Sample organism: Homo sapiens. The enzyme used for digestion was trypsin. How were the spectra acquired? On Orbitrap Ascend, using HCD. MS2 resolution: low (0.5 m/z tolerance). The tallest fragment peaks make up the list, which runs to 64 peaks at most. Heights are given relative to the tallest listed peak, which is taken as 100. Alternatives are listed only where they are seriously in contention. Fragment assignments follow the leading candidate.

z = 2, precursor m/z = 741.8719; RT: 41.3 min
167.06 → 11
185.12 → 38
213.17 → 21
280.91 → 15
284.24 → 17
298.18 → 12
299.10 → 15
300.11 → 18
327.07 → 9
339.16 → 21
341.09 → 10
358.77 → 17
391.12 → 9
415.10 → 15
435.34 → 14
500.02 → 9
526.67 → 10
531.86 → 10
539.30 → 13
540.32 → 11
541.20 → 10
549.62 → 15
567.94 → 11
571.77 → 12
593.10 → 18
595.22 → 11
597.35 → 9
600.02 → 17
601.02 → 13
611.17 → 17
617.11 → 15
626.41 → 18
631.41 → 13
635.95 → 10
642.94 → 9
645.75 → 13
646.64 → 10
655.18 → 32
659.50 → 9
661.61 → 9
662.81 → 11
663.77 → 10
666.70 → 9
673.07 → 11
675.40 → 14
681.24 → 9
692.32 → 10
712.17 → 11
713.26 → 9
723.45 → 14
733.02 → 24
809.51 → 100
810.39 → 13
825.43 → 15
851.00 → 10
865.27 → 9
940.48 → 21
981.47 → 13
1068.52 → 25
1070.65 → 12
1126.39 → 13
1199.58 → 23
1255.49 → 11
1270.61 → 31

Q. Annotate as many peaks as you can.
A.
* 167.06 = y1-H2O
* 185.12 = y1
* 213.17 = b2
* 284.24 = b3
* 435.34 = y3
* 635.95 = y11(2+)
* 692.32 = y12(2+)
* 733.02 = precursor-H2O(2+)
* 809.51 = y6
* 810.39 = y6+i
* 981.47 = y8
* 1068.52 = y9
* 1199.58 = y10
* 1270.61 = y11

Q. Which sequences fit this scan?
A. {"VLAMSGDPNYLHR(+10)": "98%"}

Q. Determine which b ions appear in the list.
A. b2 and b3.

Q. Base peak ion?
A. m/z: 809.51 | Ion: y6 | Description: the last 6 residues (PNYLHR), charge 1+

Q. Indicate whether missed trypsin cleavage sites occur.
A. No site was missed.

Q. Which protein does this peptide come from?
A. Serine/threonine-protein phosphatase 2A 65 kDa regulatory subunit A alpha isoform (PPP2R1A, P30153), residues 486 to 498.